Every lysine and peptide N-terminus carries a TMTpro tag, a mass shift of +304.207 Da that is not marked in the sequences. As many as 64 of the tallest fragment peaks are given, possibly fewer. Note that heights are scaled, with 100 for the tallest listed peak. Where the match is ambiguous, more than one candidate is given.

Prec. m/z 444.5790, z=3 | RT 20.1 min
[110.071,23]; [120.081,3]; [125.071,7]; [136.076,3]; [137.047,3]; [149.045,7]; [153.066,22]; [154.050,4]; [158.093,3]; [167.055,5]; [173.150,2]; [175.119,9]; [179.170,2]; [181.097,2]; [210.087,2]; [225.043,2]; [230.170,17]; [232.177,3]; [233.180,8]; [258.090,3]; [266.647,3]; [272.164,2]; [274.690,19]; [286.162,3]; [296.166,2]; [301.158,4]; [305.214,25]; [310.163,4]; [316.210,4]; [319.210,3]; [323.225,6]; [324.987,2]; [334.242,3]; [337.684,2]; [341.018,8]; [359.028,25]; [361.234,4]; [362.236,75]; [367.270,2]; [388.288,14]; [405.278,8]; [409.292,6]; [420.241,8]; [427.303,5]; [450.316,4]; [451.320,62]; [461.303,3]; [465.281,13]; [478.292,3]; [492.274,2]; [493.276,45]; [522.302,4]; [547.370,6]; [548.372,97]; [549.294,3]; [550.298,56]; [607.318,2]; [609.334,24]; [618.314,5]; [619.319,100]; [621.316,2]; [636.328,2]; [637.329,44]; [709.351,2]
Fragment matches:
b4-H2O: 619.32
y2: 548.37
b1: 362.24
y1: 451.32
b3: 550.30
b2: 493.28
b4: 637.33
cleaved tag: 305.21
a4: 609.33
y2 2+: 274.69
a2: 465.28
a3: 522.30
a1: 334.24
Best hit: GMGSM[Oxidation]PK
Conf.: confident
Calculated mass: 1330.7234 Da | Cleavages seen: 6 of 6 | From protein: Coronin-1B (CORO1B, Q9BR76) | Organism: Homo sapiens | Neutral mass: 1330.715 Da | Order not fixed by the main ion series: none

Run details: The sample derives from Homo sapiens. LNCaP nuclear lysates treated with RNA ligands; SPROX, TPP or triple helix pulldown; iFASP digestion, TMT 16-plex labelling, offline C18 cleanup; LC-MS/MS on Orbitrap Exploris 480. Conditions of this sample: strain: LNCaP; material: nuclear lysate. Proteins were cut into peptides with trypsin. These are HCD spectra acquired on Orbitrap Exploris 480.